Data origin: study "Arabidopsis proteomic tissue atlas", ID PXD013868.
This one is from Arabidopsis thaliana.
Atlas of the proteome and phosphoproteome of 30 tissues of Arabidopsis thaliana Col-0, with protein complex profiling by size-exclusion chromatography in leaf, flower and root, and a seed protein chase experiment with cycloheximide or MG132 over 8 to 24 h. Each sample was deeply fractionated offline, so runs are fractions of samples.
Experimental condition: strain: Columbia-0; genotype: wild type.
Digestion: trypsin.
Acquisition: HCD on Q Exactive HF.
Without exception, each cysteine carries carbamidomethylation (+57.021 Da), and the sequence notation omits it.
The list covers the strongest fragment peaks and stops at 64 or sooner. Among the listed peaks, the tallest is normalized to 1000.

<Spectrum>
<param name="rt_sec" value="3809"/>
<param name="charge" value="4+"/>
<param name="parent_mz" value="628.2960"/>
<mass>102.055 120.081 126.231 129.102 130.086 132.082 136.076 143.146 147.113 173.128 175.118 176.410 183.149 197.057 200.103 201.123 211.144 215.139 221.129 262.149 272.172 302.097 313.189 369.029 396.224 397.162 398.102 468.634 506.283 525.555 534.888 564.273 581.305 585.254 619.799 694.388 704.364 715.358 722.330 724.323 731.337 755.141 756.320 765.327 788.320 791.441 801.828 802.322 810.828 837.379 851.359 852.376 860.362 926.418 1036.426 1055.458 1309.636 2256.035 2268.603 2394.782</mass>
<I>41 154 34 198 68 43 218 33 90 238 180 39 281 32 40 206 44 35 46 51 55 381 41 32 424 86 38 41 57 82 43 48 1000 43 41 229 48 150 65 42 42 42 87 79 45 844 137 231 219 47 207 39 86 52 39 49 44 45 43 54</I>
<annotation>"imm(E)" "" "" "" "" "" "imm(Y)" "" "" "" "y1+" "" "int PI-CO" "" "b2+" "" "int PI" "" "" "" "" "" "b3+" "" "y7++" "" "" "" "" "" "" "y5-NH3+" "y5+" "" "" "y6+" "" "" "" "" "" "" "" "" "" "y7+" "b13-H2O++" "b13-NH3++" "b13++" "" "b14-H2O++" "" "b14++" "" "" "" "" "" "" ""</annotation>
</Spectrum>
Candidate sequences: {"QALKMEEEDRDDCVPIGSYVR": "90%"}
Elemental formula: C104H168N30O38S2
Calculated monoisotopic mass: 2509.1577 Da
Precursor mass error: -1.1 ppm
Explained intensity: 57%
Bond coverage: 7 of 20
Measured neutral mass: 2509.155 Da
Order not fixed by the main ion series: Q1-A2, K4-C13, G17-V20